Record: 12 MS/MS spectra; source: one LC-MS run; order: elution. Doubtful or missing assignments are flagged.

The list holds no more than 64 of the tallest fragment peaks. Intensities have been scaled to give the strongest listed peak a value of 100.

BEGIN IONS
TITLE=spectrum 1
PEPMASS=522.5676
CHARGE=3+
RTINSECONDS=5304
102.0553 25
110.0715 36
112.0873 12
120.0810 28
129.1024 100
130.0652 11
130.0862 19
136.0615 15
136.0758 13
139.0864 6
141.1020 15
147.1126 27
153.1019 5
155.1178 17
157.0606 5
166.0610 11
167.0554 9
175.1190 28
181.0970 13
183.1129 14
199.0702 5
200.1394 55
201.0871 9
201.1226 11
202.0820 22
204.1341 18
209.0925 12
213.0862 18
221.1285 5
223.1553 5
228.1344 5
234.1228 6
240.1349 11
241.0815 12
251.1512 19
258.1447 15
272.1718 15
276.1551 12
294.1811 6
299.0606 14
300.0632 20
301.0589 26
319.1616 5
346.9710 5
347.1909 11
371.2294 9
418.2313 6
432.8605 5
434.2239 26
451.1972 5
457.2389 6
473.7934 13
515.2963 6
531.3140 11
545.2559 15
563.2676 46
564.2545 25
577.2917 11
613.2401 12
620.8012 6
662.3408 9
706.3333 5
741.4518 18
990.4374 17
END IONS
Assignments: 129.1024 is y1-H2O, 200.1394 is a2, 563.2676 is y5, 110.0715 is imm. H, 147.1126 is y1, 434.2239 is y4, 564.2545 is y11-H3PO4++, 102.0553 is imm. E, 130.0862 is y1-NH3, 990.4374 is y10-H3PO4, 545.2559 is y5-H2O, 258.1447 is y2-H2O, 613.2401 is y11++, 276.1551 is y2, 347.1909 is y3, 662.3408 is y6, 228.1344 is b2
Call: NIIHGS[Phospho]DSVESAEK - 55%; alternatively NIIHGSDS[Phospho]VESAEK - 45%
Localization is not certain.

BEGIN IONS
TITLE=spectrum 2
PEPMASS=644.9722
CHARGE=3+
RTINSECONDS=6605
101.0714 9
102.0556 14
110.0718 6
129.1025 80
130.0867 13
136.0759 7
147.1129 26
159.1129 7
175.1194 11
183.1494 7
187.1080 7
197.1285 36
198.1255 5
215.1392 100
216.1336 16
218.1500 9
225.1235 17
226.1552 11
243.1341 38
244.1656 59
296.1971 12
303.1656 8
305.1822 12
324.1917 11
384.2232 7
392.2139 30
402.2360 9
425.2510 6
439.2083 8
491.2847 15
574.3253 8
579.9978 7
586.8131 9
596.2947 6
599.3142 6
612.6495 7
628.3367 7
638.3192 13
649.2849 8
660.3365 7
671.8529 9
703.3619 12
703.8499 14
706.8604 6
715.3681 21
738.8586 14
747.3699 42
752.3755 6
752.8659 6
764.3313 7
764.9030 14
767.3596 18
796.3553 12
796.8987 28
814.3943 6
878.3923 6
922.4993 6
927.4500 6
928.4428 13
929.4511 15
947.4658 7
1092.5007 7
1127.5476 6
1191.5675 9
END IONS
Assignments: 215.1392 is a2, 129.1025 is y1-H2O, 747.3699 is y15-H3PO4++, 243.1341 is b2, 392.2139 is y4, 796.8987 is y16-H3PO4++, 147.1129 is y1, 767.3596 is y7, 225.1235 is b2-H2O, 216.1336 is internal SK, 491.2847 is y5, 102.0556 is a1, 703.8499 is y14-H3PO4++, 638.3192 is y6, 130.0867 is y1-NH3, 305.1822 is y3, 796.3553 is y15++, 703.3619 is y7-CH4SO, 324.1917 is b3-H2O, 218.1500 is y2, 402.2360 is internal VSSK, 1191.5675 is y12-H3PO4, 101.0714 is imm. Q, 439.2083 is y8-H2O++, 303.1656 is internal SSK, 660.3365 is y13-H3PO4++, 1092.5007 is y11-H3PO4, 187.1080 is internal VS, 159.1129 is internal VS-CO, 878.3923 is y8-NH3, 599.3142 is b12-H3PO4++, 198.1255 is internal SK-H2O
Call: ELVSSKVS[Phospho]GAQEM[Oxidation]VSSAK - 98%

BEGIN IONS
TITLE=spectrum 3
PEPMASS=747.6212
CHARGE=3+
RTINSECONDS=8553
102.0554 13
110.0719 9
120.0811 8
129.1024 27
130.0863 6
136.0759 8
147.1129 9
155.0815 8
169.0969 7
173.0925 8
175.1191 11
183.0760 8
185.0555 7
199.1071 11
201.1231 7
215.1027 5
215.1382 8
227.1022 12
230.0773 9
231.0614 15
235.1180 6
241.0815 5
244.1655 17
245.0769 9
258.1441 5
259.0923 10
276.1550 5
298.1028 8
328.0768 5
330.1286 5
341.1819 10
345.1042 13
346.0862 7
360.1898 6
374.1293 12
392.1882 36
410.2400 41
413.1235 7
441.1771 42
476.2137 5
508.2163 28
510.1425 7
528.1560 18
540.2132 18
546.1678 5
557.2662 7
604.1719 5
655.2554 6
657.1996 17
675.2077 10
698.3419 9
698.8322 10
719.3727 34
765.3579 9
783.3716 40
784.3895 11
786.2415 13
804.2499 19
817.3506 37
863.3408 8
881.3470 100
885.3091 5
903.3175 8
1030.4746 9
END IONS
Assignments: 881.3470 is y7, 441.1771 is y7++, 410.2400 is y4-H3PO4, 783.3716 is y7-H3PO4, 817.3506 is y7-CH4SO, 392.1882 is y7-H3PO4++, 508.2163 is y4, 129.1024 is y1-H2O, 804.2499 is b7, 528.1560 is b5-H2O, 244.1655 is y2, 657.1996 is b6-H2O, 231.0614 is internal DD, 102.0554 is a1, 345.1042 is internal DDN, 786.2415 is b7-H2O, 227.1022 is internal PE, 199.1071 is internal PE-CO, 259.0923 is internal EE, 675.2077 is b6, 147.1129 is y1, 230.0773 is internal DN, 245.0769 is internal DE, 298.1028 is b3-H2O, 903.3175 is b8, 183.0760 is b2-H2O, 863.3408 is y7-H2O, 173.0925 is a2, 346.0862 is internal DDD, 655.2554 is y5, 130.0863 is y1-NH3, 241.0815 is internal EE-H2O, 215.1027 is internal VD, 546.1678 is b5, 885.3091 is b8-H2O, 330.1286 is internal VDD
Call: EADDDEEVDDNIPEM[Oxidation]PS[Phospho]PK - 99%

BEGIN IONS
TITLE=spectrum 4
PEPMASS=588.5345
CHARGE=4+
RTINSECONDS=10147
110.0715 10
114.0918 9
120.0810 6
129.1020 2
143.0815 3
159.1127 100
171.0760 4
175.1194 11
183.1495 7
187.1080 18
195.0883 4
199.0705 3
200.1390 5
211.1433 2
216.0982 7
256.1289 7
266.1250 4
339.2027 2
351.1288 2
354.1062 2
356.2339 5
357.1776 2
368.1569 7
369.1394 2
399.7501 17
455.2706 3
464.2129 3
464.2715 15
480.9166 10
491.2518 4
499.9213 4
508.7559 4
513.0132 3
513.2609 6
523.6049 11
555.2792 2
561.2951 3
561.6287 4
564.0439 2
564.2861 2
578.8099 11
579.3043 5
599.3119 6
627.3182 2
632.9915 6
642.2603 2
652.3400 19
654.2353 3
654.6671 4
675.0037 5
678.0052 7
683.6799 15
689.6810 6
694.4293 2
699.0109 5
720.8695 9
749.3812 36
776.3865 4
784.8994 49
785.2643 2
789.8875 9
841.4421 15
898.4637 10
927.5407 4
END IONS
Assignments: 159.1127 is a2, 784.8994 is y14++, 749.3812 is y13++, 652.3400 is y11++, 187.1080 is b2, 399.7501 is y7++, 464.2715 is y8++, 841.4421 is y15++, 175.1194 is y1, 523.6049 is y14+++, 578.8099 is y10++, 898.4637 is y16++, 110.0715 is imm. H, 480.9166 is y12+++, 720.8695 is y12++, 183.1495 is internal PL-CO, 256.1289 is b3-H3PO4, 216.0982 is internal TN, 599.3119 is y16+++, 632.9915 is y17+++, 120.0810 is imm. F, 356.2339 is y6++, 499.9213 is y13+++, 561.6287 is y15+++ iso1, 266.1250 is internal AGH, 776.3865 is y14-NH3++, 195.0883 is internal GH, 927.5407 is y8, 561.2951 is y15+++, 455.2706 is y8-H2O++, 694.4293 is y6-NH3, 354.1062 is b3, 357.1776 is b4-H3PO4, 564.0439 is precursor-H3PO4++++, 211.1433 is internal PL
Call: SVS[Phospho]TTNIAGHFNDESPLGLRR - 90%

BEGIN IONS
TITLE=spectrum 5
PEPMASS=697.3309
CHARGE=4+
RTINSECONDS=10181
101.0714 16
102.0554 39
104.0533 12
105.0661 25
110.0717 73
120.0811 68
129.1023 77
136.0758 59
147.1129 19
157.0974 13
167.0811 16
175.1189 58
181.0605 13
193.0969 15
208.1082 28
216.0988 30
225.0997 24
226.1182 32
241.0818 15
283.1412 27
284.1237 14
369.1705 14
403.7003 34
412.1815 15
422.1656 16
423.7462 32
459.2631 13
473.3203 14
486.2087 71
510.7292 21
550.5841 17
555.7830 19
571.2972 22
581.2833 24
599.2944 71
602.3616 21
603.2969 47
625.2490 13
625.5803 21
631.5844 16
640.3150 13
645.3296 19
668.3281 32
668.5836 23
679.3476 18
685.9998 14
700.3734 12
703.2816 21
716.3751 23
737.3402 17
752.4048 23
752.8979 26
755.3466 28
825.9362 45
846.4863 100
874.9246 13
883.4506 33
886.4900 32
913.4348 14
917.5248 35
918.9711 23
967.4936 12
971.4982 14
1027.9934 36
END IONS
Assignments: 846.4863 is y7, 110.0717 is imm. H, 486.2087 is b5, 599.2944 is b6, 120.0811 is imm. F, 175.1189 is y1, 825.9362 is y14++, 102.0554 is imm. E, 917.5248 is y8, 883.4506 is y15++, 423.7462 is y7++, 216.0988 is internal SQ, 755.3466 is b8-H3PO4, 225.0997 is b2, 581.2833 is b6-H2O, 752.4048 is y13++, 918.9711 is y16++, 571.2972 is a6, 602.3616 is y5, 645.3296 is y17+++, 101.0714 is imm. Q, 473.3203 is y4, 284.1237 is internal PAD, 874.9246 is y15-NH3++, 459.2631 is y8++, 700.3734 is y12-NH3++, 967.4936 is y17++
Call: HSGGFLSS[Phospho]PADFSQENKAPFEAVKR - 85%; alternatively HSGGFLS[Phospho]SPADFSQENKAPFEAVKR - 15%
Localization is not certain.

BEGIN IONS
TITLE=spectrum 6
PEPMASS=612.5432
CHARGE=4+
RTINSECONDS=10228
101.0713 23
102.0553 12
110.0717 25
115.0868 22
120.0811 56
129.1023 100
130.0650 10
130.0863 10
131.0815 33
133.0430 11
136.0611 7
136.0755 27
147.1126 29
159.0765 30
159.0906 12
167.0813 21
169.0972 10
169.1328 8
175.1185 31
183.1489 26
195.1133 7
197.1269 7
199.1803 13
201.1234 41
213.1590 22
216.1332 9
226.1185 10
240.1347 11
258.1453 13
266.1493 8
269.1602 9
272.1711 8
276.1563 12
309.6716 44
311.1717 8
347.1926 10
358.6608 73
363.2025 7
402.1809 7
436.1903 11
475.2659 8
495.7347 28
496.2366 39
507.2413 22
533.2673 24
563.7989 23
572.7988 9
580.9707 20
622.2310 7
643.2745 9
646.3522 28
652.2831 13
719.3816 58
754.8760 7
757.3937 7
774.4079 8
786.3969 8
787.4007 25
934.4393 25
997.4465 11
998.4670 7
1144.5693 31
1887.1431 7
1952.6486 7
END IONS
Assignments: 129.1023 is y1-H2O, 131.0815 is a2, 1144.5693 is y9, 159.0765 is b2, 147.1126 is y1, 646.3522 is y5, 934.4393 is y7, 110.0717 is imm. H, 533.2673 is y4, 101.0713 is imm. Q, 563.7989 is y9-H2O++, 652.2831 is b12++, 258.1453 is y2-H2O, 276.1563 is y2, 159.0906 is imm. W, 102.0553 is imm. E, 436.1903 is b5-H3PO4, 133.0430 is imm. C(cam), 347.1926 is y3, 130.0650 is y2-NH3++, 130.0863 is y1-NH3, 643.2745 is b12-H2O++, 572.7988 is y9++, 786.3969 is y13-NH3++, 774.4079 is y6, 757.3937 is y6-NH3, 402.1809 is internal LC[Carbamidomethyl]Q
Call: SAAHS[Phospho]PLDTSKQPLC[Carbamidomethyl]QLWAEK - 85%; alternatively SAAHSPLDTS[Phospho]KQPLC[Carbamidomethyl]QLWAEK - 5%; alternatively SAAHSPLDT[Phospho]SKQPLC[Carbamidomethyl]QLWAEK - 5%
Localization is not certain.

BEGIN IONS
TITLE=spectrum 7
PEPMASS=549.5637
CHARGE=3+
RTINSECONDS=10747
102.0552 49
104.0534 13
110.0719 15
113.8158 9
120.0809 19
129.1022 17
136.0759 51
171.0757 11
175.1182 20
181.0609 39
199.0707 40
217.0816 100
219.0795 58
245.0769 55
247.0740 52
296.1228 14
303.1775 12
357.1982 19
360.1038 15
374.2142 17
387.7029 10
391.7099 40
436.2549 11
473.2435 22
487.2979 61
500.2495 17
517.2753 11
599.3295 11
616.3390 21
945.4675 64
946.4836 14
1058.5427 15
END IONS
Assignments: 217.0816 is a2, 945.4675 is y8-H3PO4, 487.2979 is y4, 219.0795 is internal DM-CO, 245.0769 is b2, 247.0740 is internal DM, 136.0759 is imm. Y, 102.0552 is imm. E, 391.7099 is y7-H3PO4++, 473.2435 is y8-H3PO4++, 616.3390 is y5, 175.1182 is y1, 357.1982 is y6++, 374.2142 is y3, 360.1038 is b3, 104.0534 is imm. M, 303.1775 is y2
Call: DEDMLYS[Phospho]PELAQR - 99%

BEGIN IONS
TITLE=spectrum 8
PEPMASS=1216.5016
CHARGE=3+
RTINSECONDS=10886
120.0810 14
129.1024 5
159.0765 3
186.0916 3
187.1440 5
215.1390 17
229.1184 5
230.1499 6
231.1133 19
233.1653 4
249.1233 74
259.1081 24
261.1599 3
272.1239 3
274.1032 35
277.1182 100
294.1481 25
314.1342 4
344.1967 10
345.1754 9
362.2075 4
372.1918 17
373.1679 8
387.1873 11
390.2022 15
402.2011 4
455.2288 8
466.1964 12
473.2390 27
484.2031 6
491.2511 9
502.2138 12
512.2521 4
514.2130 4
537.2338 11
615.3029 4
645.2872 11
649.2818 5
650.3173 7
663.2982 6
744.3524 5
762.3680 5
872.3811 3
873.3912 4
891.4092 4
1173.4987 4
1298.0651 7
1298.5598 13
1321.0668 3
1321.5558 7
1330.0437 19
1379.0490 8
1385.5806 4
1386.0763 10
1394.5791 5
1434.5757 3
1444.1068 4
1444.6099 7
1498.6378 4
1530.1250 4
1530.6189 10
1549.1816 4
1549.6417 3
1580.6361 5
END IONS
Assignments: 277.1182 is b2, 249.1233 is a2, 274.1032 is internal TGD, 473.2390 is b4-H2O, 294.1481 is y2, 259.1081 is b2-H2O, 372.1918 is b3-H2O, 215.1390 is internal IT, 390.2022 is b3, 120.0810 is imm. F, 466.1964 is y4, 537.2338 is y5, 645.2872 is b6-H2O, 387.1873 is internal EEK, 1530.6189 is y27-H3PO4++ iso1, 345.1754 is y3-CH4SO, 491.2511 is b4, 1379.0490 is y23++, 1444.6099 is y25-H3PO4++ iso1, 650.3173 is y6, 663.2982 is b6, 230.1499 is y2-CH4SO, 129.1024 is y1-H2O, 187.1440 is internal IT-CO, 1394.5791 is y24-H3PO4++, 229.1184 is internal VE, 762.3680 is b7, 744.3524 is b7-H2O, 233.1653 is internal FI-CO, 1173.4987 is y20-H3PO4++, 402.2011 is y4-CH4SO, 514.2130 is internal PTDAE, 1530.1250 is y27-H3PO4++, 314.1342 is internal PTD, 891.4092 is b8, 1444.1068 is y25-H3PO4++, 873.3912 is b8-H2O, 362.2075 is a3, 159.0765 is internal TG, 872.3811 is y15-H3PO4++, 272.1239 is internal GDV, 261.1599 is internal FI
Call: EFITGDVEPTDAESEWHS[Phospho]ENEEEEKLAGDM[Oxidation]K - 85%; alternatively EFITGDVEPTDAES[Phospho]EWHSENEEEEKLAGDM[Oxidation]K - 5%
Localization is not certain.

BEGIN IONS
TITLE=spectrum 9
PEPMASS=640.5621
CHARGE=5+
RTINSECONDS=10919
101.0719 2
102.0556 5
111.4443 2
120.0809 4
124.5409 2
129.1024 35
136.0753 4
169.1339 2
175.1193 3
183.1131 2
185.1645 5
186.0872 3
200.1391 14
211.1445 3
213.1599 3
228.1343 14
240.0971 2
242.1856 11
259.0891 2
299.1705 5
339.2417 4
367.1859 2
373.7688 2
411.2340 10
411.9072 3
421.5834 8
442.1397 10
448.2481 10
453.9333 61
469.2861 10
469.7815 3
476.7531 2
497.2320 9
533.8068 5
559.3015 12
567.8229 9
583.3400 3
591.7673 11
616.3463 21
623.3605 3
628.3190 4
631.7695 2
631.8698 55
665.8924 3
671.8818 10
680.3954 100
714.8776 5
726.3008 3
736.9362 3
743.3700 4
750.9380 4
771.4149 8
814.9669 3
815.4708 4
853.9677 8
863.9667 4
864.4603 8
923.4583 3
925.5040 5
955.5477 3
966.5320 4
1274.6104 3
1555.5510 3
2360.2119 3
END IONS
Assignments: 680.3954 is y13++, 453.9333 is y13+++, 631.8698 is y12++, 129.1024 is y1-H2O, 200.1391 is y3-NH3++, 242.1856 is b2, 469.2861 is y9++, 671.8818 is y13-NH3++, 771.4149 is b14++, 421.5834 is y12+++, 533.8068 is y10++, 102.0556 is imm. E, 714.8776 is b13++, 299.1705 is internal LGQ, 750.9380 is b15-H3PO4++, 863.9667 is b16++, 815.4708 is b16-H3PO4++ iso1, 339.2417 is b3, 186.0872 is internal GQ, 665.8924 is b13-H3PO4++, 814.9669 is b16-H3PO4++, 211.1445 is internal LP, 583.3400 is y11++, 623.3605 is y12-NH3++, 736.9362 is y14++, 101.0719 is imm. Q
Call: LKPGKS[Phospho]LPLGVEELGQLPPVEGPGGRPLRK - 90%

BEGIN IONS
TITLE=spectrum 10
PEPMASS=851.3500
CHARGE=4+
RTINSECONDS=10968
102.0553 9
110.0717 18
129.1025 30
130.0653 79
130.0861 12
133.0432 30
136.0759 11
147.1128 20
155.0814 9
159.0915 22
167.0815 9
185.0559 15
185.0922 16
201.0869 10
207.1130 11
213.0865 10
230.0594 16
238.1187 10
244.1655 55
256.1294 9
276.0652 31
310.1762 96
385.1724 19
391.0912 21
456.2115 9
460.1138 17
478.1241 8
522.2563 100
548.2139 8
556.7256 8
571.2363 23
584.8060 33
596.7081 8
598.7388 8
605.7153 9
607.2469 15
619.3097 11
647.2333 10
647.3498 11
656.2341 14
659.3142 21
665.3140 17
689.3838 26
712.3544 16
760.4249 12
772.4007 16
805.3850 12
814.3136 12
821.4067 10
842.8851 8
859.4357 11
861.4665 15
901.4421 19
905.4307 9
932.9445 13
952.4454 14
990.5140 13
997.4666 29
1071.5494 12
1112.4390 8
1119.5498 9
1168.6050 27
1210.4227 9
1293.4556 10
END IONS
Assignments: 522.2563 is y4, 310.1762 is y2, 584.8060 is y10++, 276.0652 is b2, 129.1025 is y1-H2O, 133.0432 is a1, 997.4666 is y18-H3PO4++, 1168.6050 is y10, 571.2363 is internal PSAEAD, 159.0915 is imm. W, 659.3142 is y5, 391.0912 is b3, 147.1128 is y1, 385.1724 is internal PSAE, 901.4421 is y7, 110.0717 is imm. H, 460.1138 is b4-H2O, 772.4007 is y6, 185.0922 is internal SP, 712.3544 is y12-H3PO4++, 607.2469 is b11-H3PO4++, 656.2341 is b11++, 814.3136 is b7-H3PO4, 805.3850 is y14-H3PO4++, 1071.5494 is y9, 130.0861 is y1-NH3, 136.0759 is imm. Y, 619.3097 is y11-H3PO4++, 647.3498 is internal PGLELH, 201.0869 is internal AE, 238.1187 is internal PSA-H2O, 1293.4556 is b11-H2O, 647.2333 is b11-H2O++, 213.0865 is internal PD, 905.4307 is y16-H3PO4++, 102.0553 is imm. E, 167.0815 is internal SP-H2O, 155.0814 is internal PG, 256.1294 is internal PSA, 605.7153 is b10++, 1210.4227 is b10, 456.2115 is internal PSAEA, 478.1241 is b4, 596.7081 is b10-H2O++, 556.7256 is b10-H3PO4++, 1112.4390 is b10-H3PO4
Call: C[Carbamidomethyl]DDSPRT[Phospho]PSNTPSAEADWS[Phospho]PGLELHPDYK - 55%; alternatively C[Carbamidomethyl]DDS[Phospho]PRTPSNTPSAEADWS[Phospho]PGLELHPDYK - 35%; alternatively C[Carbamidomethyl]DDSPRTPS[Phospho]NTPSAEADWS[Phospho]PGLELHPDYK - 5%
Localization is not certain.

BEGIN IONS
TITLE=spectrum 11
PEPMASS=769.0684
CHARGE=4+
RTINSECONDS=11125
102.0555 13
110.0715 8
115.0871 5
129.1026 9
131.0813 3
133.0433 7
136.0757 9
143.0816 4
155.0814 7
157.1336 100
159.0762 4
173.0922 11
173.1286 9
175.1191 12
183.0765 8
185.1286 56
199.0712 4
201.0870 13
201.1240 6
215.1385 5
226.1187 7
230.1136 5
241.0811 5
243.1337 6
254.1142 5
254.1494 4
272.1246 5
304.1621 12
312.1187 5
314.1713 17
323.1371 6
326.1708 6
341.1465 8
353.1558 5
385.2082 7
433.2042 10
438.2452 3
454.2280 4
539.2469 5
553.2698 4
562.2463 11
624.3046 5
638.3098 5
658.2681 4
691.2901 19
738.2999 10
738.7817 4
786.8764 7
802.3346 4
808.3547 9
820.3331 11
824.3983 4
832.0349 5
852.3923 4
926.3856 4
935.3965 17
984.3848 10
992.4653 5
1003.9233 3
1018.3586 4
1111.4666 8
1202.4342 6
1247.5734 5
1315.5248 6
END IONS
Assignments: 157.1336 is a2, 185.1286 is b2, 691.2901 is y5, 314.1713 is b3, 102.0555 is imm. E, 201.0870 is internal EA, 175.1191 is y1, 304.1621 is y2, 820.3331 is y6, 562.2463 is y4, 173.0922 is internal EA-CO, 984.3848 is y16-H3PO4++, 433.2042 is y3, 173.1286 is internal SL-CO, 183.0765 is internal EA-H2O, 110.0715 is imm. H, 385.2082 is b4, 133.0433 is imm. C(cam), 243.1337 is internal LE, 201.1240 is internal SL, 353.1558 is internal SQH, 115.0871 is internal AA-CO, 254.1142 is internal EAA-H2O, 215.1385 is internal LE-CO, 272.1246 is internal EAA, 230.1136 is internal AAS, 159.0762 is internal AS, 143.0816 is internal AA, 131.0813 is internal AS-CO
Call: ALEAASLSQHPPSLC[Carbamidomethyl]IS[Phospho]DS[Phospho]EEEEEER - 20%; alternatively ALEAASLSQHPPS[Phospho]LC[Carbamidomethyl]IS[Phospho]DSEEEEEER - 15%; alternatively ALEAASLSQHPPS[Phospho]LC[Carbamidomethyl]ISDS[Phospho]EEEEEER - 15%; alternatively ALEAAS[Phospho]LSQHPPSLC[Carbamidomethyl]IS[Phospho]DSEEEEEER - 10%
Localization is not certain.

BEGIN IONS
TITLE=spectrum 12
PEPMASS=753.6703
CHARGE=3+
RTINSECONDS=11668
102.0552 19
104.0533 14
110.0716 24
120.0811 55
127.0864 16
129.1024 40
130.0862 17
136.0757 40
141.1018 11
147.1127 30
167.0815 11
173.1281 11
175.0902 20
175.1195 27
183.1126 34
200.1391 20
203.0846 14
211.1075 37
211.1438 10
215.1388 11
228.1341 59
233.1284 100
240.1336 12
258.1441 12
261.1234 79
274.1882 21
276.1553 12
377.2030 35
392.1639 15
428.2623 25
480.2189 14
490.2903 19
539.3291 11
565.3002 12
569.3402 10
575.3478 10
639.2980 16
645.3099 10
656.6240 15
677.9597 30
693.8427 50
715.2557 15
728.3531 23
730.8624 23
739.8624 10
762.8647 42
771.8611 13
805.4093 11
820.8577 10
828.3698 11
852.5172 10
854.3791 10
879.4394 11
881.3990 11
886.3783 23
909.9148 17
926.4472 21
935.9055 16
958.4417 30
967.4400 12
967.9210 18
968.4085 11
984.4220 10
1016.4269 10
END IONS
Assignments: 228.1341 is b2, 693.8427 is y11++, 129.1024 is y1-H2O, 136.0757 is imm. Y, 211.1075 is b2-NH3, 377.2030 is y3, 677.9597 is y16+++, 147.1127 is y1, 110.0716 is imm. H, 886.3783 is y14++, 728.3531 is y12-H3PO4++, 200.1391 is a2, 102.0552 is imm. E, 490.2903 is y4, 130.0862 is y1-NH3, 392.1639 is internal PYM, 104.0533 is imm. M, 771.8611 is y13-H3PO4++, 967.4400 is y16-H3PO4++, 565.3002 is y9++, 258.1441 is y2-H2O, 276.1553 is y2, 879.4394 is y7, 820.8577 is y13++, 854.3791 is y14-CH4SO++, 645.3099 is y10++, 1016.4269 is y16++
Call: INPYMSS[Phospho]PC[Carbamidomethyl]HIEM[Oxidation]ILTEK - 95%

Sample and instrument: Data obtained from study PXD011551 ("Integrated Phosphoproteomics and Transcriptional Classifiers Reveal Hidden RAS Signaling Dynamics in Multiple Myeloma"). Sample origin: Homo sapiens. Sample conditions: health: multiple myeloma; strain: MM.1S; extract: phosphopeptide enrichment (Fe3+-IMAC). Digest: trypsin. Spectra were acquired by HCD fragmentation; the instrument was Q Exactive Plus.